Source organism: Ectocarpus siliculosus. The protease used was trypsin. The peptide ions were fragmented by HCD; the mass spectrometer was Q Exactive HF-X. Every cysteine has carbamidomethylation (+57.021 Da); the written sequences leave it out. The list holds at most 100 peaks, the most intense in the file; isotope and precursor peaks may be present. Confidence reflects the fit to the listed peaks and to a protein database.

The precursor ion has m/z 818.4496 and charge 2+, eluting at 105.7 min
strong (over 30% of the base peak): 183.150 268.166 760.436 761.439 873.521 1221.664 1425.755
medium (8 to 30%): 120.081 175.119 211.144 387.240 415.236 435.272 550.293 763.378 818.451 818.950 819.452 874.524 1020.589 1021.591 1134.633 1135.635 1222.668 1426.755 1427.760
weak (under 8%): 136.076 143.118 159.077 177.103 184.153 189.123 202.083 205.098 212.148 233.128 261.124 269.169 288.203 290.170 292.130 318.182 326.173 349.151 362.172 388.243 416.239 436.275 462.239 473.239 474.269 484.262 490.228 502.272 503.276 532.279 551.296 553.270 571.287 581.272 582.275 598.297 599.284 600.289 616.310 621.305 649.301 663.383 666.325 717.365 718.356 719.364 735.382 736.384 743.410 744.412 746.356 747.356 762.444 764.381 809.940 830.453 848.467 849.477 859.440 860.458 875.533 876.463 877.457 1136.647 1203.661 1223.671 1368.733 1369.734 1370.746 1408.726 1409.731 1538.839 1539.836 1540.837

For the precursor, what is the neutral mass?
Computed: 1634.885 Da. Method: (m/z − 1.00728) × 2.

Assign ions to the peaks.
y(1) +R (175.119), y(2) +L (288.203), y(3) +F (435.272), y(4) +D (550.293), y(5) +L (663.383), y(6) +P (760.436), y(7) +I (873.521), y(8) +F (1020.589), y(9) +N (1134.633), y(10) +S (1221.664), y(11) +F (1368.733), y(12) +G (1425.755), y(13) +L (1538.839), b(2) +PL (211.144), b(3) +G (268.166), b(4) +F (415.236), b(5) +S (502.272), b(6) +N (616.310), b(7) +F (763.378), b(8) +I (876.463), y(6)-17 (743.410), y(10)-18 (1203.661), y(12)-17 (1408.726), b(6)-18 (598.297), b(6)-17 (599.284), b(7)-17 (746.356), b(8)-17 (859.440), a(2) (183.150), a(4) (387.240), a(5) (474.269), a(7) (735.382), a(8) (848.467), prec-17^2+ (809.940), prec^2+ (818.451), internal GF-28 (177.103), internal SN (202.083), internal GF (205.098), internal GFS (292.130), internal LGF (318.182), internal PLD (326.173), internal FSN (349.151), internal PLDF (473.239), immonium F (120.081), a(2) 13C (184.153), b(2) 13C (212.148), b(3) 13C (269.169), a(4) 13C (388.243), b(4) 13C (416.239), y(3) 13C (436.275), b(5) 13C (503.276), y(4) 13C (551.296), b(6)-17 13C (600.289), a(7) 13C (736.384), y(6)-17 13C (744.412), b(7)-17 13C (747.356), y(6) 13C (761.439), y(6) 13C2 (762.444), b(7) 13C (764.381), prec^2+ 13C (818.950), prec^2+ 13C2 (819.452), a(8) 13C (849.477), y(7) 13C (874.524), y(7) 13C2 (875.533), y(8) 13C (1021.591), y(9) 13C (1135.635), y(9) 13C2 (1136.647), y(10) 13C (1222.668), y(10) 13C2 (1223.671), y(11) 13C (1369.734), y(11) 13C2 (1370.746), y(12)-17 13C (1409.731), y(12) 13C (1426.755), y(12) 13C2 (1427.760), y(13) 13C (1539.836), y(13) 13C2 (1540.837)

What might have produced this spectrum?
PLGFSNFIPLDFLR (0.99)

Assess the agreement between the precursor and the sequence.
The expected m/z is 818.4483, making the error +1.6 ppm.

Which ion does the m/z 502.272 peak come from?
The peak at m/z 502.272 is assigned to b(5), which represents the first 5 residues (PLGFS), charge 1+.